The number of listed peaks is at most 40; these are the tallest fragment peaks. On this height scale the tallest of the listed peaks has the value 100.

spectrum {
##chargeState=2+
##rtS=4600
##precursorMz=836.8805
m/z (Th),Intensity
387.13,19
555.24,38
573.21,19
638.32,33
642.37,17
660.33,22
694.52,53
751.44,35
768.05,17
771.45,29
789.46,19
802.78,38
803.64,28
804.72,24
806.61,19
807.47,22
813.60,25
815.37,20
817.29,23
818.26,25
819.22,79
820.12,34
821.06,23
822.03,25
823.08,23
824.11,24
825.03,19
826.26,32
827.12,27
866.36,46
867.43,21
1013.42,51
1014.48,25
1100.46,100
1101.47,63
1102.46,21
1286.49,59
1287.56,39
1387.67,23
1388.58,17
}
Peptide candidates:
1. DGLTWSFDLNDDFK [50%]
2. DGITWSFDLNDDFK [45%]
The sequence fits with Ile and with Leu.
Peaks accounted for for the first candidate: 638.32 y5+, 751.44 y6+, 866.36 y7+, 1013.42 y8+, 1100.46 y9+, 1286.49 y10+, 1387.67 y11+, 694.52 y11++, 387.13 b4+, 573.21 b5+, 660.33 b6+, 807.47 b7+, 555.24 b5-H2O+, 642.37 b6-H2O+, 867.43 y7+ 13C, 1014.48 y8+ 13C, 1101.47 y9+ 13C, 1287.56 y10+ 13C, 1388.58 y11+ 13C

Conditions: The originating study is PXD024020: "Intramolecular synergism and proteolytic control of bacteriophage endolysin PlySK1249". The study covers Streptococcus agalactiae FSL S3-026 and Streptococcus dysgalactiae subsp. equisimilis SK1249. The study examines how the multidomain architecture of the Streptococcus dysgalactiae phage endolysin PlySK1249 (amidase, LysM binding and CHAP endopeptidase domains) contributes to lysis and how host cell wall proteases cleave it. LC-MS/MS was used for three purposes: peptidoglycan digests from the full enzyme and truncated constructs, gel bands of proteolysed endolysin, and size-exclusion fractions of a cell wall protein extract, to identify the proteases. Enzymatic digestion was performed using trypsin. Fragments were measured at unit resolution, so match them within 0.5 m/z.